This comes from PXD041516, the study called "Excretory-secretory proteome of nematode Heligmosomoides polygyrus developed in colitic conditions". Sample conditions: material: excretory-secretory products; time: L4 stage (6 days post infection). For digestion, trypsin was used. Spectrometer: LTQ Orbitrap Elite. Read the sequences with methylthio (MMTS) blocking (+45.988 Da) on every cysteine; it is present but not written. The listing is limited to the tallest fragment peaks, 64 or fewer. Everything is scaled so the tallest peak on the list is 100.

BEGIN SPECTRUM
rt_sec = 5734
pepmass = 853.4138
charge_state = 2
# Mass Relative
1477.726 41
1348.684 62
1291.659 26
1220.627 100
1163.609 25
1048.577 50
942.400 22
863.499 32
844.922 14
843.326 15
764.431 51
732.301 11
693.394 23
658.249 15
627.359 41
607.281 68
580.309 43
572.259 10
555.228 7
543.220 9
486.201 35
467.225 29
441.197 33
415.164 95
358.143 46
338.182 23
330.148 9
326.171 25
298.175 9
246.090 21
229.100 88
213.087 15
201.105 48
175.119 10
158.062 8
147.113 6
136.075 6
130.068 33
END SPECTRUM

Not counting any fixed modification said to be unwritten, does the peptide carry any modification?
Yes, it has an acetaldehyde adduct on the N-terminus.

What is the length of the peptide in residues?
16 residues long.

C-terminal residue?
That is arginine (R).

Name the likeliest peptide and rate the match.
1. (+26)-MAEGAGDGQVAIIEYR (0.85)
2. none of these (0.15)

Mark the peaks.
130.068 a1
136.075 Imm-Y
158.062 b1
175.119 y1
201.105 a2
229.100 b2
330.148 a3
338.182 y2
358.143 b3
415.164 b4
467.225 y3
486.201 b5
543.220 b6
580.309 y4
658.249 b7
693.394 y5
764.431 y6
843.326 b9
863.499 y7
942.400 b10
1048.577 y9
1163.609 y10
1220.627 y11
1291.659 y12
1348.684 y13
1477.726 y14

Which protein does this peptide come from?
Large ribosomal subunit protein uL10 (HPBE_LOCUS182, A0A183F257), residues 474 to 489.

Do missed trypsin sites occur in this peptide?
There are none.

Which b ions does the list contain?
b1, b2, b3, b4, b5, b6, b7, b9 and b10.